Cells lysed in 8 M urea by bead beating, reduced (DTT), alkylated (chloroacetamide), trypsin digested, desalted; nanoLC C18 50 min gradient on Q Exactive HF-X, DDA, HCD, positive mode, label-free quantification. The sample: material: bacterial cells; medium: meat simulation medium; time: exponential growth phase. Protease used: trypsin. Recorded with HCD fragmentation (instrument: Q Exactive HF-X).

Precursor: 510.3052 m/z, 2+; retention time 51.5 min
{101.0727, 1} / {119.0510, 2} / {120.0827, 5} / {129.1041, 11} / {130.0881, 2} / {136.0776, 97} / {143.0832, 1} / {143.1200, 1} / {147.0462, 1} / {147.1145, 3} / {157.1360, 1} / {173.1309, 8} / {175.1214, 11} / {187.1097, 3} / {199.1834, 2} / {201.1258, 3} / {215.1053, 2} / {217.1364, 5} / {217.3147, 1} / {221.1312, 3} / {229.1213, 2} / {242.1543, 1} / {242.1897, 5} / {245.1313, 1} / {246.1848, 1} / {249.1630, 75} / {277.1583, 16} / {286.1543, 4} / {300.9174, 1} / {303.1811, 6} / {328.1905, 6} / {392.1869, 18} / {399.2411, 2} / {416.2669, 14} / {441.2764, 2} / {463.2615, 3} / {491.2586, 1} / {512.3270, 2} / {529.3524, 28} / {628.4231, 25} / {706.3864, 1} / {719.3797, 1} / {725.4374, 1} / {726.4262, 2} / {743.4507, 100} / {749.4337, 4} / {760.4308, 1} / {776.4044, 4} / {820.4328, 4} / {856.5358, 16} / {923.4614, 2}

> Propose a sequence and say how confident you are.
YLDVLLQR (confidence 99%)

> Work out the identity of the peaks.
175.1214 y1 | 303.1811 y2 | 416.2669 y3 | 529.3524 y4 | 628.4231 y5 | 743.4507 y6 | 856.5358 y7 | 277.1583 b2 | 392.1869 b3 | 491.2586 b4 | 286.1543 y2-17 | 399.2411 y3-17 | 512.3270 y4-17 | 725.4374 y6-18 | 726.4262 y6-17 | 249.1630 a2 | 463.2615 a4 | 187.1097 DV-28 internal | 201.1258 LD-28 internal | 215.1053 DV internal | 229.1213 LD internal | 242.1543 LQ internal | 328.1905 LDV internal | 441.2764 LDVL internal | 101.0727 imm Q | 136.0776 imm Y

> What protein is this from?
ABC transporter permease (RAK27_15625, A0AAW9K2I8, Carnobacterium maltaromaticum), residues 254 to 261.

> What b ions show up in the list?
b2, b3 and b4.

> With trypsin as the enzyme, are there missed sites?
It has none.

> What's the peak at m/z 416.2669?
Peak at m/z 416.2669, assigned y3: the last 3 residues (LQR), charge 1+.